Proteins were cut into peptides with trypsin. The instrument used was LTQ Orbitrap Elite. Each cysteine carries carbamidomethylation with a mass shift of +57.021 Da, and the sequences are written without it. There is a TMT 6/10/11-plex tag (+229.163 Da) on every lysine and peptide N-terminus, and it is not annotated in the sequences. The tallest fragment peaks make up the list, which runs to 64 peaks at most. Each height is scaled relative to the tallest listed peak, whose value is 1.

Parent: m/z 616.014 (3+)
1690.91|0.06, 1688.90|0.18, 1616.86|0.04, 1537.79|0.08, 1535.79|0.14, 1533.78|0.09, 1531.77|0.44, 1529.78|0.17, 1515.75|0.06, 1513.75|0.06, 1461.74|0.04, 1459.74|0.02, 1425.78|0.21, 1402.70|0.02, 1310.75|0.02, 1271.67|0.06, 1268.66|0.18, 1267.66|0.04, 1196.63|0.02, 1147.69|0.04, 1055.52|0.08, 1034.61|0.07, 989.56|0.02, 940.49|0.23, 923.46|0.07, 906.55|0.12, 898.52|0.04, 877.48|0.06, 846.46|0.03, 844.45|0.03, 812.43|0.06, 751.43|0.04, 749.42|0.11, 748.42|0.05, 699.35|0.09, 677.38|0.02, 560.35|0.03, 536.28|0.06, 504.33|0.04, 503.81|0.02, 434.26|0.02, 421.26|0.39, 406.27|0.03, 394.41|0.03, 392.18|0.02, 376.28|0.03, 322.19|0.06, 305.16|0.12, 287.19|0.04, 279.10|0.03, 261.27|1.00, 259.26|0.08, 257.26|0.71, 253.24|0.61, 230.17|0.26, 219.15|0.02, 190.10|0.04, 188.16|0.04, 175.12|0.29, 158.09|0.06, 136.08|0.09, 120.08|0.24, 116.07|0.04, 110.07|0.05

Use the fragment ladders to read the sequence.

In neutral form, the 3+ precursor at m/z 616.014 has a mass of 1845.020 Da.

y ladder from the C-terminus, baseline water + proton = 19.018:
y1 175.12: +156.10 = R
y2 322.19: +147.07 = F
y3 421.26: +99.07 = V
y4 536.28: +115.02 = D
y5 699.35: +163.07 = Y
y6 812.43: +113.08 = L/I
y7 940.49: +128.06 = Q
y8 1055.52: +115.03 = D
From the last y ion up to MH+: 790.51 = a gap that this step does not resolve

b series, reading in from the N-terminus, initial value a proton (1.007):
b1 287.19: +286.18 = G with the terminal +229.16
b2 434.26: +147.07 = F
b4 906.55: +472.29 = tentatively D + K(+229.16), order unknown
b5 1034.61: +128.06 = Q
b6 1147.69: +113.08 = L/I
b7 1310.75: +163.06 = Y
b8 1425.78: +115.03 = D
From the last b ion up to MH+ less water: 402.24 = a gap that this step does not resolve

b 434.26 plus y 1055.52 differs from the neutral mass plus two protons by 357.25 = K(+229.16)

Match = GFKDQIYDVFR, mass (calc.) = 1845.019 Da. The steps do not tell L from I, so the letters chosen there are not shown by the ladders.

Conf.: 99%
What each peak is: 120.08 = Imm-F; 136.08 = Imm-Y; 158.09 = y1-NH3; 175.12 = y1; 230.17 = whole tag; 287.19 = b1; 305.16 = y2-NH3; 322.19 = y2; 392.18 = int. IYD; 406.27 = a2; 421.26 = y3; 434.26 = b2; 536.28 = y4; 699.35 = y5; 748.42 = int. FKDQ; 812.43 = y6; 906.55 = b4; 923.46 = y7-NH3; 940.49 = y7; 1034.61 = b5; 1055.52 = y8; 1147.69 = b6; 1310.75 = b7; 1425.78 = b8